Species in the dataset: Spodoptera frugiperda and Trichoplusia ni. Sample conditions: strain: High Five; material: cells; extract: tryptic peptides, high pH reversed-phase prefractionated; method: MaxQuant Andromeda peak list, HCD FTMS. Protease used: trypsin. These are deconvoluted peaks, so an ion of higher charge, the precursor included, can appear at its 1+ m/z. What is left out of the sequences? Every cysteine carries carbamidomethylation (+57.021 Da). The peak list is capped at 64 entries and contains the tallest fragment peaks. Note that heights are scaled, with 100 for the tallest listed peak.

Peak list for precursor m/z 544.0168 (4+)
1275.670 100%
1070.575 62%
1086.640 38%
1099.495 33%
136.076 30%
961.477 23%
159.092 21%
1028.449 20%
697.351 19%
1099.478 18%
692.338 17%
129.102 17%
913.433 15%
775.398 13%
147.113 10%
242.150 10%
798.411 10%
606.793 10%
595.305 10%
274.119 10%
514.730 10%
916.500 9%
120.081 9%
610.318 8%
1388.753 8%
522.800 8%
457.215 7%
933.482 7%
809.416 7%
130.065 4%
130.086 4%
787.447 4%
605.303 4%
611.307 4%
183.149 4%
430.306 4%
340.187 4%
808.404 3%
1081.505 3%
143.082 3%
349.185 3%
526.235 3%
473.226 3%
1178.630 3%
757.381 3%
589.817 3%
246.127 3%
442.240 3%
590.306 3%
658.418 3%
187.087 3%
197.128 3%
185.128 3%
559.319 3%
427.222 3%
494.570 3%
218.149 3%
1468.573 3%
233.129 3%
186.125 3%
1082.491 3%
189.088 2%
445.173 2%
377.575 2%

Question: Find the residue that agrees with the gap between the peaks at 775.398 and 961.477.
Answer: The separation is 186.079, consistent with tryptophan (W) at residue mass 186.079.

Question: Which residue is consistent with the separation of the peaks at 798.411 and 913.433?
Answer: The residue mass of aspartate (D) is 115.027, which matches the gap of 115.022.

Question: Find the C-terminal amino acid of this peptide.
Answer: Lysine, written K.

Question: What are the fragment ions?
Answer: 147.113 y1, 610.318 y5, 697.351 y6, 798.411 y7, 913.433 y8, 457.215 y8(2+), 1028.449 y9, 514.730 y9(2+), 1099.495 y10, 606.793 y11(2+), 349.185 b3, 559.319 b5, 775.398 b7, 961.477 b8, 129.102 y1-H2O, 130.086 y1-NH3, 757.381 b7-H2O, 933.482 a8, 340.187 int PLE, 136.076 imm(Y), 159.092 imm(W)

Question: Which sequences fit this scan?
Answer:
#1 YGKPLESWIADDTSGDYKK - high

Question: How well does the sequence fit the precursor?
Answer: The mass error is +0.3 ppm, as the calculated m/z is 544.0167.

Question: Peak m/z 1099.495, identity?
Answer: That's y10 at m/z 1099.495, in other words the last 10 residues (ADDTSGDYKK), charge 1+.

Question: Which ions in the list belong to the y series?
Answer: y1, y5, y6, y7, y8, y9, y10 and y11.

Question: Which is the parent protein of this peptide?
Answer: Annexin (LOC118278138, A0A2H1W664, Spodoptera frugiperda), residues 298 to 316 (shared; other genes: 1).